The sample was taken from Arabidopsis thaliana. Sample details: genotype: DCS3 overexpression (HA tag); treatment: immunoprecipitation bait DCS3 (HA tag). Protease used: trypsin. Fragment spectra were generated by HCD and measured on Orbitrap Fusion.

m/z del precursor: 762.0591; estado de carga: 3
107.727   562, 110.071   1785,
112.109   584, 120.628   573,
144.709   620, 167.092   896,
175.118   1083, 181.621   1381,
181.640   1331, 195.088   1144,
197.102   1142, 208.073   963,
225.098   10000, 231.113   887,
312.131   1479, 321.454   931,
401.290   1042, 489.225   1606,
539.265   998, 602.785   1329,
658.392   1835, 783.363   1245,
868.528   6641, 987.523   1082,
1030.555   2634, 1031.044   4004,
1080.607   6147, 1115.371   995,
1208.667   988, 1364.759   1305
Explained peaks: 175.118 = y1 +R, 401.290 = y3 +IL, 658.392 = y6 +AAD, 868.528 = y8 +PI, 1080.607 = y10 +PD, 1208.667 = y11 +Q, 1364.759 = y13 +GV, 1030.555 = y20++, 225.098 = b2 +SH, 312.131 = b3 +S, 783.363 = b8, 489.225 = b10++ +HG, 602.785 = b12++ +VQ, 197.102 = a2, 167.092 = HG-CO internal, 195.088 = HG internal, 110.071 = immonium H
Proposed peptides:
#1 SHSVSGDLHGVQPDPIAADILR [secure, 99%]
Modifications: none; Chemical formula: C98H158N30O33; Share of listed intensity explained: 74%; Cleavages seen: 11 of 21; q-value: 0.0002; Protein: AMP deaminase (AMPD, O80452); Location: 201-222; Taxon: Arabidopsis thaliana; Measured neutral mass: 2283.155 Da